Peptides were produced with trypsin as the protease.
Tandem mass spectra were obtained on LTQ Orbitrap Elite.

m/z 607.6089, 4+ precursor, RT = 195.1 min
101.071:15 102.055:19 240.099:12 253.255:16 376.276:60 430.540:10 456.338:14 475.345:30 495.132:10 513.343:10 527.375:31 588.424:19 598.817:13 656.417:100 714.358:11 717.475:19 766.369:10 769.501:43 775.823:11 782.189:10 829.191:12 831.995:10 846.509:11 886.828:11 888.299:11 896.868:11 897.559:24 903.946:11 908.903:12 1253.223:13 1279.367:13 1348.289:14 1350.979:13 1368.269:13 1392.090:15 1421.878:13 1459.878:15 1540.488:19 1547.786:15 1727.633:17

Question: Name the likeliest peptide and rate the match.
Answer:
  [+229.1629]-LIAEIQLEQQSVEELVK[+229.1629], near certain, 99%

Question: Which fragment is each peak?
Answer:
656.417,b4
376.276,y1
769.501,b5
527.375,b3
475.345,y2
897.559,b6
588.424,y3
102.055,imm E
717.475,y4
101.071,imm Q
456.338,b2
846.509,y5

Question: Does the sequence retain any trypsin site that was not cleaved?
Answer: No missed sites.

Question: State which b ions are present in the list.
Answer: b2, b3, b4, b5 and b6.